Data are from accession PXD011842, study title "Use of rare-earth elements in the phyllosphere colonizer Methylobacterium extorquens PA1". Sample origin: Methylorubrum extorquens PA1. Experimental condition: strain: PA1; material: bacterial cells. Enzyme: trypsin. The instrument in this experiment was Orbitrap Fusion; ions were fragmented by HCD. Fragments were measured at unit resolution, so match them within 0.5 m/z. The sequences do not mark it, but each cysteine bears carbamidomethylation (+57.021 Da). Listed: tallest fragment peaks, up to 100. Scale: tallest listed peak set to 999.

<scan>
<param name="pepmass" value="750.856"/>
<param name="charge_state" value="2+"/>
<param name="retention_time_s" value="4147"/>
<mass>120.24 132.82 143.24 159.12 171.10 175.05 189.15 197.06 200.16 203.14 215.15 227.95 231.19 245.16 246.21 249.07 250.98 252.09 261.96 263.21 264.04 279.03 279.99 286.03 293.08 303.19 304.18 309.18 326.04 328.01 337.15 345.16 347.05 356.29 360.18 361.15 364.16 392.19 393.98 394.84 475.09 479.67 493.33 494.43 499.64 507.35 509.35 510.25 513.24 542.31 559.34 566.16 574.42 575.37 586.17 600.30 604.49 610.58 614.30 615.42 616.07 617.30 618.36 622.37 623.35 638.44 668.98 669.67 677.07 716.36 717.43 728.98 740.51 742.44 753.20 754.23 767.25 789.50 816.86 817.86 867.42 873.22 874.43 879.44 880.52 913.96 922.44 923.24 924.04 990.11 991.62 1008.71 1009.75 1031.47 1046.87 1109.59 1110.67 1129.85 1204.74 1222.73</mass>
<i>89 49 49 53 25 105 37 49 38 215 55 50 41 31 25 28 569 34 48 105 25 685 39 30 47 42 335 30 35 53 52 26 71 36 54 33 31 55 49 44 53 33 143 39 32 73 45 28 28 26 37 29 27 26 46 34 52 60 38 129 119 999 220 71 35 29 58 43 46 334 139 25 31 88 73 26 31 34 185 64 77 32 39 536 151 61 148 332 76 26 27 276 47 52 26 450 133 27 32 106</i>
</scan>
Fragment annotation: y1 175.05, y2 304.18, y5 617.30, y6 716.36, y7 879.44, y8 1008.71, y9 1109.59, y10 1222.73, b2 279.03, b3 392.19, b4 493.33, b5 622.37, y5-NH3 600.30, a2 250.98, a3 364.16, b4 iso1 494.43, y5 iso1 618.36, b5 iso1 623.35, y6 iso1 717.43, y7 iso1 880.52, y8 iso1 1009.75, y9 iso1 1110.67
Likeliest peptide: FMITEYVPTDER
ID confidence: very strong
Calculated monoisotopic mass: 1499.6966 Da; Bonds covered: 8 of 11; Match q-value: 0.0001; Stretches of unproven order: F1-M2, P8-D10